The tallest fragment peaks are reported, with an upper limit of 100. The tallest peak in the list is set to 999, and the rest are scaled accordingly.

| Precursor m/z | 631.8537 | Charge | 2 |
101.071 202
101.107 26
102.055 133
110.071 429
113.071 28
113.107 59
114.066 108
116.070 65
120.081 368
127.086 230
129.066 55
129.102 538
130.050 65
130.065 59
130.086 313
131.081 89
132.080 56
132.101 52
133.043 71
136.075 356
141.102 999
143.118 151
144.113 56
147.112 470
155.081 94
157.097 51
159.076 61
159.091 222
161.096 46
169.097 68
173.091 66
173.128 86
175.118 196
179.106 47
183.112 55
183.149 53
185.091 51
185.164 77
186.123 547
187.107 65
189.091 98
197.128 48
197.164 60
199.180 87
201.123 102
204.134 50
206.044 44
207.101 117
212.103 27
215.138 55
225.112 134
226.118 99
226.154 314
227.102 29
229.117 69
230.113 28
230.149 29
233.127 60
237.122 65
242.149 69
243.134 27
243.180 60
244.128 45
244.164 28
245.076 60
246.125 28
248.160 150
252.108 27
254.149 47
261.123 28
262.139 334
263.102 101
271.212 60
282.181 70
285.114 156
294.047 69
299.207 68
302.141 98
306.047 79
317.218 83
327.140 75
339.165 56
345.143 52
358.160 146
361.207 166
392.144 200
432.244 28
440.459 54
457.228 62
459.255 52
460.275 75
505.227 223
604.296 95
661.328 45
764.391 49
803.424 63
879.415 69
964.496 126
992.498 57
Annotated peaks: 147.112 (y1 +K), 262.139 (y2 +D), 361.207 (y3 +V), 460.275 (y4 +V), 964.496 (y8), 186.123 (b1 +(+57.02)-K), 299.207 (b2 +L), 803.424 (b6), 129.102 (y1-H2O), 130.086 (y1-NH3), 244.128 (y2-H2O), 282.181 (b2-NH3), 271.212 (a2), 358.160 (int. DEL), 392.144 (int. FDE), 457.228 (int. DELV), 505.227 (int. LFDE), 101.107 (immonium K), 102.055 (immonium E), 120.081 (immonium F)
Putative peptide: (+57.02)-KLFDELVVDK (prob. 0.50); or K(+57.02)LFDELVVDK (prob. 0.40)
Same sequence; the site is what is uncertain.
Measured neutral mass: 1261.693 Da

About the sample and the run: This sample is of Rattus norvegicus origin. The proteins were cleaved with trypsin.